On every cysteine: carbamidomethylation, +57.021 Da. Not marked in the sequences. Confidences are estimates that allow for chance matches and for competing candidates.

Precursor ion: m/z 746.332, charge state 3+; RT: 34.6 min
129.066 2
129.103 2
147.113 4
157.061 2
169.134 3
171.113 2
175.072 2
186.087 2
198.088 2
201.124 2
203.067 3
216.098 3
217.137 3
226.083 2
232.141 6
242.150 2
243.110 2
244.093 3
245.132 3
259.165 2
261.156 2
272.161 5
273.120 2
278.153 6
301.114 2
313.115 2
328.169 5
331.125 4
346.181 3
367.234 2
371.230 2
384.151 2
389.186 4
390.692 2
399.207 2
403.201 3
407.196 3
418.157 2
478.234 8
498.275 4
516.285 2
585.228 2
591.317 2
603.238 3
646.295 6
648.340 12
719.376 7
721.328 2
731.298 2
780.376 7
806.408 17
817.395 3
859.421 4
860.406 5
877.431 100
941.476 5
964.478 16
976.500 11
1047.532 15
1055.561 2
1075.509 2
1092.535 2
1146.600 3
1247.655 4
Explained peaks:
147.113 y1 +K
278.153 y2 +M
407.196 y3 +E
478.234 y4 +A
591.317 y5 +L
648.340 y6 +G
719.376 y7 +A
806.408 y8 +S
964.478 y10 +SA
1092.535 y11 +Q
203.067 b2 +SD
331.125 b3 +Q
418.157 b4 +S
603.238 b6 +GQ
731.298 b7 +Q
129.103 y1-H2O
389.186 y3-H2O
1075.509 y11-NH3
313.115 b3-H2O
585.228 b6-H2O
175.072 a2
129.066 int(AG)
171.113 int(GL)
186.087 int(GQ)
198.088 int(QS-H2O)
216.098 int(QS)
242.150 int(AGL)
243.110 int(QN)
244.093 int(DQ)
273.120 int(QSG)
301.114 int(QGD)
Sequence: SDQSGQQGDQNQSASAGLAEMK [0.99]
Modified residues: none; Formula: C86H141N29O39S; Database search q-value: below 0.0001; Protein match: DUF6305 domain-containing protein (FUT82_07265, A0A0B7GP74); Order not shown by the fragments: S1-D2, G5-Q6, G8-N11, S13-A14
Probable second peptide in the scan: LMTVAVPPQHADGR, charge 2, m/z 746.39; its peaks: y2 232.141, b2 245.132, b3 346.181, b5 516.285, y7 780.376, y8 877.431, y9 976.500, y10 1047.532, y11 1146.600, y12 1247.655

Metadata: Digestion was done with trypsin. Instrument for these spectra: Q Exactive.